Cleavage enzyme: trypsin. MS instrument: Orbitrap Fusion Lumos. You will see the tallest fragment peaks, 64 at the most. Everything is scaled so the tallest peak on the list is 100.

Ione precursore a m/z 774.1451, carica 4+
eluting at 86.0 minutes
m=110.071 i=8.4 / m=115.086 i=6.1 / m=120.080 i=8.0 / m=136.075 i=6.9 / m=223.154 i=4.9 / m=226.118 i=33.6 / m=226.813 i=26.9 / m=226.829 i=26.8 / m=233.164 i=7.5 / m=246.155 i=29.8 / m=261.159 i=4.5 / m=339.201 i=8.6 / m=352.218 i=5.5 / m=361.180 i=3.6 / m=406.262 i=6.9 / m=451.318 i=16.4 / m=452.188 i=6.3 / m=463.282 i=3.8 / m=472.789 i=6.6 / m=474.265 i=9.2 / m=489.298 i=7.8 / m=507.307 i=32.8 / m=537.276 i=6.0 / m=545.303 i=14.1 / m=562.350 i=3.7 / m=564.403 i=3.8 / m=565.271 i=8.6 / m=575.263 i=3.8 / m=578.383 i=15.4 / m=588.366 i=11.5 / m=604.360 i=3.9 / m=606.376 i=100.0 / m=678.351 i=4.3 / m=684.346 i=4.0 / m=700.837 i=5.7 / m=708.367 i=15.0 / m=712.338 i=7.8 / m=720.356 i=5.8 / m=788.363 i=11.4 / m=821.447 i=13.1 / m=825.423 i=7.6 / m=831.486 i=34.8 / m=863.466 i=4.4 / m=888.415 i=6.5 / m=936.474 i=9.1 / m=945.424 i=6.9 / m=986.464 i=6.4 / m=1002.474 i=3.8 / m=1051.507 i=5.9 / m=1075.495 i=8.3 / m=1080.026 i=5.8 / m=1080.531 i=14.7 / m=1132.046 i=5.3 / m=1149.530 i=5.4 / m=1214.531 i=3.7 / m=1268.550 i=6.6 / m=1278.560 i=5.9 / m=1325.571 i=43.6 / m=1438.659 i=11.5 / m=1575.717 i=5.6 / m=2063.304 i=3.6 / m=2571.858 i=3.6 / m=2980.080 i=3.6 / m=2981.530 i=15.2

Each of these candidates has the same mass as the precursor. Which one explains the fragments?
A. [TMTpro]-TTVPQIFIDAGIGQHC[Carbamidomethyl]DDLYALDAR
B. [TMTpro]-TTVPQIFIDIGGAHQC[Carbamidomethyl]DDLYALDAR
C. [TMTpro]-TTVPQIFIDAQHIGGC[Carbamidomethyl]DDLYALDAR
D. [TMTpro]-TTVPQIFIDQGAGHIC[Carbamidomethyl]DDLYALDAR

C, i.e. [TMTpro]-TTVPQIFIDAQHIGGC[Carbamidomethyl]DDLYALDAR. In terms of matched b and y ions, the counts are 15 for A, 15 for B, 20 for C and 15 for D.

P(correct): 99%
Fragment annotation: [(246.155, "y2"), (361.180, "y3"), (474.265, "y4"), (545.303, "y5"), (708.367, "y6"), (821.447, "y7"), (936.474, "y8"), (1051.507, "y9"), (1268.550, "y11"), (1325.571, "y12"), (1438.659, "y13"), (1575.717, "y14"), (788.363, "y14++"), (945.424, "y17++"), (1075.495, "y19++"), (1132.046, "y20++"), (406.262, "b1"), (507.307, "b2"), (606.376, "b3"), (831.486, "b5"), (489.298, "b2-H2O"), (588.366, "b3-H2O"), (578.383, "a3"), (226.118, "int PQ"), (233.164, "int IF-CO"), (261.159, "int IF"), (339.201, "int PQI"), (452.188, "int DAQH"), (110.071, "imm H"), (120.080, "imm F"), (136.075, "imm Y")]